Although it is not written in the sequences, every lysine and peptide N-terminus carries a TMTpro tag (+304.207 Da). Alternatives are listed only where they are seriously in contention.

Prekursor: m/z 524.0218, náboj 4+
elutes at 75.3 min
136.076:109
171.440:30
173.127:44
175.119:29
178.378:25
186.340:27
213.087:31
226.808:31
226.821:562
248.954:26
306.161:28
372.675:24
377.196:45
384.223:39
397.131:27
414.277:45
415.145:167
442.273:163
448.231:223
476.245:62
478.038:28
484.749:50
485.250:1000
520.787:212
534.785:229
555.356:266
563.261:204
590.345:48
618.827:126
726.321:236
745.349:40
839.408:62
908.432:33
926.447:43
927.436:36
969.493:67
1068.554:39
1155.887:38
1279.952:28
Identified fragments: 485.250 is b6(2+), 555.356 is b2, 726.321 is y6, 534.785 is b7(2+), 448.231 is y4, 563.261 is y5, 415.145 is internal-PDSD, 442.273 is b1, 618.827 is b9-H2O(2+), 136.076 is Y immonium, 969.493 is b6, 839.408 is y7, 476.245 is b6-H2O(2+), 377.196 is y3, 414.277 is a1, 926.447 is y8, 1068.554 is b7, 384.223 is b4(2+), 908.432 is y8-H2O, 213.087 is internal-PD, 175.119 is y1, 306.161 is y2
Plausible peptides: {"HLPDSDVVSIYDAAMR": 0.99}
Modified residues: only the fixed ones | Precursor mass error: -0.1 ppm | Bonds covered: 13 of 15 | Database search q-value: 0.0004 | Measured neutral mass: 2092.058 Da | Residues the ladder does not order: P3-D4, S5-D6

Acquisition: For digestion, trypsin was used. MS/MS acquired on Orbitrap Fusion Lumos.